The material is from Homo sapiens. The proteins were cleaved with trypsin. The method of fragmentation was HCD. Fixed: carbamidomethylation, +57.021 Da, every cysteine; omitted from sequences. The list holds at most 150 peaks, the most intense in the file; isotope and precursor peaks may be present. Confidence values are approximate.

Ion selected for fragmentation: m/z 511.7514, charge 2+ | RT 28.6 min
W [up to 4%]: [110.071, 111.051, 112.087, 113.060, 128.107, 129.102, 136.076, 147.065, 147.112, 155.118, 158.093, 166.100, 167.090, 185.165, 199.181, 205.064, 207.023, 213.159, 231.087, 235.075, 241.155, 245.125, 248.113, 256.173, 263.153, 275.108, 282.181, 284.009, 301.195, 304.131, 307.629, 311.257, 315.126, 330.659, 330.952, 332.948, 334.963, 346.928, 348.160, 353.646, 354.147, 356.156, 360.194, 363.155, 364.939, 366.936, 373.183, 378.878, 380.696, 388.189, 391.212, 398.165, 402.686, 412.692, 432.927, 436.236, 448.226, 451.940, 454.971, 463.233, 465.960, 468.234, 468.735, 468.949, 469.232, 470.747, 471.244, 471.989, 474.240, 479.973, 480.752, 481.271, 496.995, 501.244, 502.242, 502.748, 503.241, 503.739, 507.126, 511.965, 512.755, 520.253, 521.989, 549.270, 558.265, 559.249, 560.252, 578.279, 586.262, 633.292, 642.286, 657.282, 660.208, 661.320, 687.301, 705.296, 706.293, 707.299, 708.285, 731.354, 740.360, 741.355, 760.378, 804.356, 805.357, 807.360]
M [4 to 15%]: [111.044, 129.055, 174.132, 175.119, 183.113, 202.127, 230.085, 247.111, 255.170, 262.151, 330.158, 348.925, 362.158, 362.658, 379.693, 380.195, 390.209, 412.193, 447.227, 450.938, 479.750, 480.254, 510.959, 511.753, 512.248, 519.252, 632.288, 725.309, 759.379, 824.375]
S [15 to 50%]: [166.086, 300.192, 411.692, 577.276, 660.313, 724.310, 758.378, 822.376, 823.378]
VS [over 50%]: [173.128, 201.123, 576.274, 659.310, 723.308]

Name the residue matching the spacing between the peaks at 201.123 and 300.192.
The gap comes to 99.069. The residue that fits is valine (V), residue mass 99.068.

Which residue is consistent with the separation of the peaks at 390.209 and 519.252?
The gap equals 129.043 and corresponds to glutamate (E), which has a residue mass of 129.043.

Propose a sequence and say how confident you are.
SLVM[Oxidation]GEQSR
Confidence in the match: 99%
Competing matches: nothing close

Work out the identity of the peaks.
175.119 [y1], 262.151 [y2], 390.209 [y3], 519.252 [y4], 576.274 [y5], 723.308 [y6], 362.158 [y6^2+], 822.376 [y7], 411.692 [y7^2+], 468.234 [y8^2+], 201.123 [b2], 300.192 [b3], 447.227 [b4], 158.093 [y1-NH3], 245.125 [y2-NH3], 373.183 [y3-NH3], 501.244 [y4-H2O], 558.265 [y5-H2O], 559.249 [y5-NH3], 659.310 [y6-CH4SO], 705.296 [y6-H2O], 330.158 [y6-CH4SO^2+], 353.646 [y6-NH3^2+], 758.378 [y7-CH4SO], 379.693 [y7-CH4SO^2+], 402.686 [y7-H2O^2+], 436.236 [y8-CH4SO^2+], 183.113 [b2-H2O], 282.181 [b3-H2O], 173.128 [a2], 479.750 [p-CH4SO^2+], 502.748 [p-H2O^2+], 503.241 [p-NH3^2+], 511.753 [p^2+], 185.165 [internal LV-CO], 205.064 [internal M[Oxidation]G], 213.159 [internal LV], 247.111 [internal VM[Oxidation]], 304.131 [internal VM[Oxidation]G], 360.194 [internal LVM[Oxidation]], 112.087 [imm R-NH3], 174.132 [a2 13C], 202.127 [b2 13C], 248.113 [internal VM[Oxidation] 13C], 263.153 [y2 13C], 301.195 [b3 13C], 330.659 [y6-CH4SO^2+ 13C], 354.147 [y6-NH3^2+ 13C], 362.658 [y6^2+ 13C], 380.195 [y7-CH4SO^2+ 13C], 380.696 [y7-CH4SO^2+ 13C2], 391.212 [y3 13C], 412.193 [y7^2+ 13C], 412.692 [y7^2+ 13C2], 448.226 [b4 13C], 468.735 [y8^2+ 13C], 469.232 [y8^2+ 13C2], 480.254 [p-CH4SO^2+ 13C], 480.752 [p-CH4SO^2+ 13C2], 520.253 [y4 13C], 560.252 [y5-NH3 13C], 577.276 [y5 13C], 578.279 [y5 13C2], 660.313 [y6-CH4SO 13C], 661.320 [y6-CH4SO 13C2], 724.310 [y6 13C], 725.309 [y6 13C2], 759.379 [y7-CH4SO 13C], 760.378 [y7-CH4SO 13C2], 823.378 [y7 13C], 824.375 [y7 13C2]

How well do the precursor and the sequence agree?
Since the calculated m/z is 511.7504, the error works out to +2.0 ppm.